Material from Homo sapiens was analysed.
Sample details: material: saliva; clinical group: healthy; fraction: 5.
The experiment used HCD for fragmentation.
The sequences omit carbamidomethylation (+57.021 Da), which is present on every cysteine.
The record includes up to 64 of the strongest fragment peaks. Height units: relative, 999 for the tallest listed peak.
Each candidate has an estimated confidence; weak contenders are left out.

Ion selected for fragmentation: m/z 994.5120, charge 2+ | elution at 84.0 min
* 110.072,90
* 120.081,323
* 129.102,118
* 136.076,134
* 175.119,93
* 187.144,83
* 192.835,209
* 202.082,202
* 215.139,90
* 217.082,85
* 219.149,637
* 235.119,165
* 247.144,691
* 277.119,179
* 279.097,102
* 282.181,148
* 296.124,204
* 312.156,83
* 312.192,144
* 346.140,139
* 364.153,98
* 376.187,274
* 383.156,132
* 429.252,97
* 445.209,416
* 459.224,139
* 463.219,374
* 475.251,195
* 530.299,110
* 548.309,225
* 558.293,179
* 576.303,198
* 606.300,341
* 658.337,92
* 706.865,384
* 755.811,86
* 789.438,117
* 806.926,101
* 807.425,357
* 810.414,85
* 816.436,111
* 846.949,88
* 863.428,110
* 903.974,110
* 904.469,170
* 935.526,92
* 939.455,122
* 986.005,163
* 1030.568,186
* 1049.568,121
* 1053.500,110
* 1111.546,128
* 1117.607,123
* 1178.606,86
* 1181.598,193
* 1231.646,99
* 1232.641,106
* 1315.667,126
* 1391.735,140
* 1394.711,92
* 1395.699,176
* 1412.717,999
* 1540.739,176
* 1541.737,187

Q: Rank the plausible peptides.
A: VFQ[Deamidated]SLPHENKPLTLSNY
Confidence: very high, 99%
Could also be: none close

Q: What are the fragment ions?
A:
y2 296.124
y3 383.156
y7 807.425
y8 935.526
y9 1049.568
y10 1178.606
y11 1315.667
y11^2+ 658.337
y12 1412.717
y12^2+ 706.865
y14^2+ 806.926
b2 247.144
b3 376.187
b4 463.219
b5 576.303
b7 810.414
b8 939.455
b9 1053.500
b10 1181.598
b12 1391.735
b15^2+ 846.949
b16^2+ 903.974
y2-NH3 279.097
y12-H2O 1394.711
y12-NH3 1395.699
b4-H2O 445.209
b5-H2O 558.293
a2 219.149
a5 548.309
precursor-NH3^2+ 986.005
LT-CO internal 187.144
SN internal 202.082
LT internal 215.139
Q[Deamidated]S internal 217.082
PH internal 235.119
FQ[Deamidated] internal 277.119
PLT internal 312.192
FQ[Deamidated]S-H2O internal 346.140
FQ[Deamidated]S internal 364.153
PHENK internal 606.300
immonium H 110.072
immonium F 120.081
immonium Y 136.076
b16^2+ M+1 904.469

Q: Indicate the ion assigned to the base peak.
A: The ion observed at m/z 1412.717 is y12. It represents the last 12 residues (PHENKPLTLSNY), charge 1+.

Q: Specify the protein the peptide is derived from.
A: Cystatin-B (CSTB, P04080), residues 69 to 85.

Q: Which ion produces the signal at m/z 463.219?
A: For m/z 463.219, the assignment is b4: the first 4 residues (VFQS), charge 1+.